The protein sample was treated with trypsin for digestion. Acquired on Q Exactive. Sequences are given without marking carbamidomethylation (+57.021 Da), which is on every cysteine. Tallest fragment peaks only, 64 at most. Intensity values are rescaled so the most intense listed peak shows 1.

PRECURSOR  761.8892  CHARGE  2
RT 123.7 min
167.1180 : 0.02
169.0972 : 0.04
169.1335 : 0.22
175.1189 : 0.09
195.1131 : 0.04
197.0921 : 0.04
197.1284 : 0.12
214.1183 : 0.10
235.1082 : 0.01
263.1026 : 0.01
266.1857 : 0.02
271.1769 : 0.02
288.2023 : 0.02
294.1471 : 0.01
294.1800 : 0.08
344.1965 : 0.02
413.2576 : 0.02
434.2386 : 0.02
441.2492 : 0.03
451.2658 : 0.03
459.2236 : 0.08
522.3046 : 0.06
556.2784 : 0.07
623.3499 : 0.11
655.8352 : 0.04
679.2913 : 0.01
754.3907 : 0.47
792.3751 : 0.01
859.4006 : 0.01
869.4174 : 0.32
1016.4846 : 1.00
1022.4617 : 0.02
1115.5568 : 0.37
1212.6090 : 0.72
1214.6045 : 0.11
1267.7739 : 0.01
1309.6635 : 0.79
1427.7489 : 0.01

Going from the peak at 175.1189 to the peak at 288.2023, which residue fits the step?
The step is 113.0834; leucine or isoleucine (L/I) has residue mass 113.0841 and matches it.

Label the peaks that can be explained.
175.1189 (y1), 288.2023 (y2), 451.2658 (y3), 522.3046 (y4), 623.3499 (y5), 754.3907 (y6), 869.4174 (y7), 1016.4846 (y8), 1115.5568 (y9), 1212.6090 (y10), 1309.6635 (y11), 214.1183 (b2), 271.1769 (y2-NH3), 434.2386 (y3-NH3), 197.0921 (b2-NH3), 294.1471 (b3-NH3), 167.1180 (internal-PP-CO), 169.1335 (internal-PV-CO), 195.1131 (internal-PP), 197.1284 (internal-PV), 235.1082 (internal-AY), 263.1026 (internal-FD), 294.1800 (internal-PPV), 344.1965 (internal-PVF), 441.2492 (internal-PPVF), 459.2236 (internal-PVFD), 556.2784 (internal-PPVFD)

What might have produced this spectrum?
VNPPVFDMTAYLR
Estimated confidence: 0.99
Not ruled out: none

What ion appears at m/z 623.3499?
The peak at m/z 623.3499 is the ion y5, which here means the last 5 residues (TAYLR), charge 1+.

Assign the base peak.
That's y8 at m/z 1016.4846, in other words the last 8 residues (FDMTAYLR), charge 1+.

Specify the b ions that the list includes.
b2.